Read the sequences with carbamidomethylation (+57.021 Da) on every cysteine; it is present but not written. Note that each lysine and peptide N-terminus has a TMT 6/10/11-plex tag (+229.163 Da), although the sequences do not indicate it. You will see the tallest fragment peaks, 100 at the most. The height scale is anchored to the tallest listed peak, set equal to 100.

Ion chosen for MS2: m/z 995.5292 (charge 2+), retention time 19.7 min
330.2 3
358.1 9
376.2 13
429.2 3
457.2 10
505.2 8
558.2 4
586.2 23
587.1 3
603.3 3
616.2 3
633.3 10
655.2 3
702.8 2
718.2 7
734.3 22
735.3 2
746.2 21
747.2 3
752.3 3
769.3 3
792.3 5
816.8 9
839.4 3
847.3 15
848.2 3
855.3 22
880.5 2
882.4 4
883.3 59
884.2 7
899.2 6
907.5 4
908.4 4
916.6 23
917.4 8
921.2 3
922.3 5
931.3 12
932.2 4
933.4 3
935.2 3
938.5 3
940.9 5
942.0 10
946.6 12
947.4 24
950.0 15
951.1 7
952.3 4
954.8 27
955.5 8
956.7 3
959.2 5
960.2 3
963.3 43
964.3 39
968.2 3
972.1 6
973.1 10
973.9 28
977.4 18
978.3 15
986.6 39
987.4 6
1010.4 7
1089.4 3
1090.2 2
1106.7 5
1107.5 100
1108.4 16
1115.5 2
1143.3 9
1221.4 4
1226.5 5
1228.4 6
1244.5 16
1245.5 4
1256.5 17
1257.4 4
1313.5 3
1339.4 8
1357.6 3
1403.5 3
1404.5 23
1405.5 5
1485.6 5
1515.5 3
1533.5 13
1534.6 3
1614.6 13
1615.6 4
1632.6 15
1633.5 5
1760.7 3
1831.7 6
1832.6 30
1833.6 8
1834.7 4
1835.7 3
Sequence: QVECHPYLTQEK [confident]
Mods: only the fixed ones; Precursor mass error: +2.2 ppm; Residues whose order the peaks leave open: none
Marked peaks:
  330.2 a1
  358.1 b1 or y1-H2O
  376.2 y1
  429.2 a2
  457.2 b2
  505.2 y2
  558.2 a3
  586.2 b3
  587.1 b3 iso1
  616.2 y3-NH3
  633.3 y3
  702.8 y9^2
  718.2 a4
  734.3 y4
  735.3 y4 iso1
  746.2 b4
  747.2 b4 iso1
  816.8 y11^2
  847.3 y5
  848.2 y5 iso1
  855.3 a5
  883.3 b5
  884.2 b5 iso1
  963.3 b6-NH3
  986.6 parent-H2O^2
  1010.4 y6
  1089.4 y7-H2O
  1090.2 y7-H2O iso1
  1107.5 y7
  1108.4 y7 iso1
  1143.3 b7
  1226.5 y8-H2O
  1228.4 a8
  1244.5 y8
  1245.5 y8 iso1
  1256.5 b8
  1257.4 b8 iso1
  1339.4 b9-H2O
  1357.6 b9
  1404.5 y9
  1405.5 y9 iso1
  1485.6 b10
  1515.5 y10-H2O
  1533.5 y10
  1534.6 y10 iso1
  1614.6 b11
  1632.6 y11
  1633.5 y11 iso1

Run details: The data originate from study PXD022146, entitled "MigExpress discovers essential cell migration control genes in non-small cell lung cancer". Species sampled: Homo sapiens. Sample conditions: material: cultured cells (cell lysate); medium: RPMI with 10% FBS. The digest was prepared with trypsin. Fragmentation: CID; instrument: Orbitrap Fusion Lumos. MS2 resolution: low (0.5 m/z tolerance).